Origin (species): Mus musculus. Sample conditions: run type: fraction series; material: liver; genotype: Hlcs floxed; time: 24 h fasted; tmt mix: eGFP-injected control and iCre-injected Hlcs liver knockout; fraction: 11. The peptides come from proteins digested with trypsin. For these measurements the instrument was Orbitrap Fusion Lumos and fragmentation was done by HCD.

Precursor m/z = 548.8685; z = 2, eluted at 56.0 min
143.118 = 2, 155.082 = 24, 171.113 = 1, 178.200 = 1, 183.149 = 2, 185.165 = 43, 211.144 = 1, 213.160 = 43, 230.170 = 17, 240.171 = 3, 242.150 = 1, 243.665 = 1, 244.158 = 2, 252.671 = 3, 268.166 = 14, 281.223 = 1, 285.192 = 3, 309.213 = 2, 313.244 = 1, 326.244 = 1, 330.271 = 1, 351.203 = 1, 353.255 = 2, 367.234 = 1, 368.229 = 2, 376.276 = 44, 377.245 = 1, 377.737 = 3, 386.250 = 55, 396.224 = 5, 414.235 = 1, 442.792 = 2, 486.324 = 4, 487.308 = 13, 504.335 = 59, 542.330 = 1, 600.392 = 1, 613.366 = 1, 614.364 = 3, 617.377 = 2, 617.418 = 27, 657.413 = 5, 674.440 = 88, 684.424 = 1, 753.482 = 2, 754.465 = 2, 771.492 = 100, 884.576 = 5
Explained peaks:
- 376.28: y1
- 504.34: y2
- 617.42: y3
- 674.44: y4
- 771.49: y5
- 386.25: y5 2+
- 884.58: y6
- 442.79: y6 2+
- 213.16: b2
- 326.24: b3
- 486.32: y2-H2O
- 487.31: y2-NH3
- 600.39: y3-NH3
- 657.41: y4-NH3
- 754.47: y5-NH3
- 377.74: y5-NH3 2+
- 185.17: a2
- 143.12: GL-CO internal
- 155.08: PG internal
- 171.11: GL internal
- 183.15: LP-CO internal
- 211.14: LP internal
- 242.15: LQ internal
- 268.17: LPG internal
- 396.22: PGLQ internal
- 230.17: tag ion
Suggested sequence: VLLPGLQK(tmt)
Reliability: 0.99
PTMs: a TMT 6/10/11-plex tag on K8
Chemical formula: C49[13C]4H94N11[15N]O12
Error: +0.5 ppm
Bond coverage: 6 of 7
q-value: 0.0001
From protein: Fumarate hydratase, mitochondrial (Fh, P97807)
Location: 203-210
Residues the ladder does not order: V1-L2